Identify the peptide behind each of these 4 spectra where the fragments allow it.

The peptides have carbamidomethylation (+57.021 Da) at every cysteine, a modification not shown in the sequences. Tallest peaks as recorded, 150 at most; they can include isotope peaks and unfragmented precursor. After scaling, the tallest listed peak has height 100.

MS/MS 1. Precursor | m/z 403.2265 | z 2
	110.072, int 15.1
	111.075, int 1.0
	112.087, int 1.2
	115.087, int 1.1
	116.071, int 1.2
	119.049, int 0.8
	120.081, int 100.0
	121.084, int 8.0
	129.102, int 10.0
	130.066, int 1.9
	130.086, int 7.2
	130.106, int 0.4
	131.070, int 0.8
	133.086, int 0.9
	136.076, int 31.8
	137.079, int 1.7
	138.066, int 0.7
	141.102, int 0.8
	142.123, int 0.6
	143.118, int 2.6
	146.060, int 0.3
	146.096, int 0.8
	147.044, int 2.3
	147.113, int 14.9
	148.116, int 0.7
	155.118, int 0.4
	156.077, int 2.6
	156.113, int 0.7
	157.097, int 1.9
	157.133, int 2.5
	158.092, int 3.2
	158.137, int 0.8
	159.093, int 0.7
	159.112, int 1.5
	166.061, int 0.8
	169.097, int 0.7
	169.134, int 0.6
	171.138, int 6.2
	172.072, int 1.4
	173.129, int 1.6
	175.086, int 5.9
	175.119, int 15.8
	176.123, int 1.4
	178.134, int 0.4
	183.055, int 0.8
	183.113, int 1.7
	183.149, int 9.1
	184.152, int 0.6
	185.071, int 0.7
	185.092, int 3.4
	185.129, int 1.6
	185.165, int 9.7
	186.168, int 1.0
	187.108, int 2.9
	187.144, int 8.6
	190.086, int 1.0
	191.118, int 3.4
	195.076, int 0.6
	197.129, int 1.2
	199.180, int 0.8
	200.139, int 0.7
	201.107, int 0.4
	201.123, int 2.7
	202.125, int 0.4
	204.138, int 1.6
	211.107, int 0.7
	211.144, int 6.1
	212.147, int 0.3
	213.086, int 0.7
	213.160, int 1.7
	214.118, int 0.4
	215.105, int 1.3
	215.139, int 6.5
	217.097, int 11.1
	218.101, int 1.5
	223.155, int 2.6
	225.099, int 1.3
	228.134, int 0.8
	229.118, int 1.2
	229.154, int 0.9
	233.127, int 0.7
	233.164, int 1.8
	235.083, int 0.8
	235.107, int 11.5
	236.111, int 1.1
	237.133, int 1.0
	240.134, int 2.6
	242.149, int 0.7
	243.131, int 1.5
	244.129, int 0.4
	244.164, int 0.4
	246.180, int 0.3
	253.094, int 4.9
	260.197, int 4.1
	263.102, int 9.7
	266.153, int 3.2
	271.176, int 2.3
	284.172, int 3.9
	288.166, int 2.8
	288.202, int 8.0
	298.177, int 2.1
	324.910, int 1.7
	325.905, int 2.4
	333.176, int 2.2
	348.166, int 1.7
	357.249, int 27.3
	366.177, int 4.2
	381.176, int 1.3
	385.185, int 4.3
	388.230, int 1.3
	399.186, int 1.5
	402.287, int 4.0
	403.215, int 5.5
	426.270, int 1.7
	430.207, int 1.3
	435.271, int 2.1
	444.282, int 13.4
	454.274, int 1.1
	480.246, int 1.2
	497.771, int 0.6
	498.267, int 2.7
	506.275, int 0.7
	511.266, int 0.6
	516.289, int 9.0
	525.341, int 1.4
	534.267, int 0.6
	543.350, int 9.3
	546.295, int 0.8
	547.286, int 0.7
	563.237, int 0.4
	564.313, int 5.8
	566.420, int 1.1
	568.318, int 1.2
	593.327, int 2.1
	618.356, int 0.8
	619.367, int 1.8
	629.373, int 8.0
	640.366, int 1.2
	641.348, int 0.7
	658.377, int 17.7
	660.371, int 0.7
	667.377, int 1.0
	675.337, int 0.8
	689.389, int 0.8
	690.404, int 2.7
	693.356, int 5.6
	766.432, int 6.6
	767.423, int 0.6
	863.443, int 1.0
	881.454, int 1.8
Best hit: FDVSPIK
Probability: 95%
Could also be: none close
Modifications: none; Precursor error: +0.4 ppm; Bonds covered: 6 of 6; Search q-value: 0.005
Annotated peaks:
| m/z | ion |
|---|---|
| 120.081 | Imm-F |
| 357.249 | y3 |
| 658.377 | y6 |
| 147.113 | y1 |
| 444.282 | y4 |
| 235.107 | a2 |
| 129.102 | y1-H2O |
| 263.102 | b2 |
| 543.350 | y5 |
| 183.149 | PI-CO internal |
| 121.084 | Imm-F+i |
| 130.086 | y1-NH3 |
| 211.144 | PI internal |
| 260.197 | y2 |
| 185.092 | SP internal |
| 187.108 | VS internal |
| 298.177 | SPI internal |
| 157.097 | SP-CO internal |
| 426.270 | y4-H2O |
| 399.186 | DVSP internal |
| 159.112 | VS-CO internal |
| 525.341 | y5-H2O |
| 215.105 | DV internal |
| 640.366 | y6-H2O |
| 236.111 | a2+i |
| 148.116 | y1+i |
| 641.348 | y6-NH3 |
| 169.097 | VS-H2O internal |
| 184.152 | PI-CO internal+i |
| 130.106 | y1-H2O+i |
| 212.147 | PI internal+i |

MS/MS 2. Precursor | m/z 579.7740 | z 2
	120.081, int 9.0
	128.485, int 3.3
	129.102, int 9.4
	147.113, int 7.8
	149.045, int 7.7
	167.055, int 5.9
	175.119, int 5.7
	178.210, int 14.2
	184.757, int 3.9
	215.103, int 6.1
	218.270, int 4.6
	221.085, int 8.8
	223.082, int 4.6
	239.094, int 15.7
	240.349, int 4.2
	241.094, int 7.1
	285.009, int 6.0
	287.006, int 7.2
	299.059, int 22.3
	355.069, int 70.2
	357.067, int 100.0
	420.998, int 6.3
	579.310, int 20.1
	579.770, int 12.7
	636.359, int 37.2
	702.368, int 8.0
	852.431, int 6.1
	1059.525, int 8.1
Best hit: not identified

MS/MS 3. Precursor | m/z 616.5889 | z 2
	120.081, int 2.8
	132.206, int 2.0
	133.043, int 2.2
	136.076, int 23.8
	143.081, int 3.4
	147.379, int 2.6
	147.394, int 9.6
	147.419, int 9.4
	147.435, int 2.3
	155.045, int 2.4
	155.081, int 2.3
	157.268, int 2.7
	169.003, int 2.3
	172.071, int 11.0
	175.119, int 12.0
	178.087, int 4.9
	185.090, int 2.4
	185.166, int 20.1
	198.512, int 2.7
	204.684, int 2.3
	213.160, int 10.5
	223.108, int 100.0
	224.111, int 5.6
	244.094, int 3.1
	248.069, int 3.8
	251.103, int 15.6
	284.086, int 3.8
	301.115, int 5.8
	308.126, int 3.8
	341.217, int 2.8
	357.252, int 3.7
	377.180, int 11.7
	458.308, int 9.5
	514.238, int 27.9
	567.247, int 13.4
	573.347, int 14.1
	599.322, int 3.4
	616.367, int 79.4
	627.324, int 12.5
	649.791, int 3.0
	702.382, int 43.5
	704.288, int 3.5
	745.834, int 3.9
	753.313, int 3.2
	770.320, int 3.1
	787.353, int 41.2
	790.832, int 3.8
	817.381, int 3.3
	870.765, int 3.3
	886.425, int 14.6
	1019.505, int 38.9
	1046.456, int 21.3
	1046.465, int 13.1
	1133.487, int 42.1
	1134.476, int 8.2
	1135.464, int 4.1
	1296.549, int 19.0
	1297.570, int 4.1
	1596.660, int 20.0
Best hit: unknown

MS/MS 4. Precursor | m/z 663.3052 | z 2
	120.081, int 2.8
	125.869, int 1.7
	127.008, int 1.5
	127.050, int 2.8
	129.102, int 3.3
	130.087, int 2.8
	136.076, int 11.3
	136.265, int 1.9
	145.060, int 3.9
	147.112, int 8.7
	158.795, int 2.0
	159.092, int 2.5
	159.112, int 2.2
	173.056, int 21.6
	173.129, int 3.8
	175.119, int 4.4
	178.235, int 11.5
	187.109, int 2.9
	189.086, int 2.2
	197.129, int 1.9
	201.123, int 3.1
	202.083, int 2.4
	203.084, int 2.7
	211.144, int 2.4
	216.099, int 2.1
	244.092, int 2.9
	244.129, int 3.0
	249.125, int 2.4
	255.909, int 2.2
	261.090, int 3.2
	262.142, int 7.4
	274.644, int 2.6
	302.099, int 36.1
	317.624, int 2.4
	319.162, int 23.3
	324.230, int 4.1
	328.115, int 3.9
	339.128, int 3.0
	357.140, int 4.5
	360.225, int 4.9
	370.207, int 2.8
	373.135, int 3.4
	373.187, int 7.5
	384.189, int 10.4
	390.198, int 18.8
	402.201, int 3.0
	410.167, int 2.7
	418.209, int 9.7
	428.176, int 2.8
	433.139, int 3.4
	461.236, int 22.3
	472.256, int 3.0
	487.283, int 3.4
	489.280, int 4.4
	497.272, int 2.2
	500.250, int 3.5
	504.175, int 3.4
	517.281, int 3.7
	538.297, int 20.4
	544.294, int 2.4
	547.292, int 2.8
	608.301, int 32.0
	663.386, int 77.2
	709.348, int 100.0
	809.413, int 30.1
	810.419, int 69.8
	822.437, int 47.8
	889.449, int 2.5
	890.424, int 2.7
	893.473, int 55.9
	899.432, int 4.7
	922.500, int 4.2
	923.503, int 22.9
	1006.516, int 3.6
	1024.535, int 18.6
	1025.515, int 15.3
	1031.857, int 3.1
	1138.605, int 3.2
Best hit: no reliable match

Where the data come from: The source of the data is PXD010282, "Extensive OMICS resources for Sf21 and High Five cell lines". Organisms in this study: Spodoptera frugiperda and Trichoplusia ni. The enzyme used for digestion was trypsin. Note that fragments of known charge are reported as if singly charged.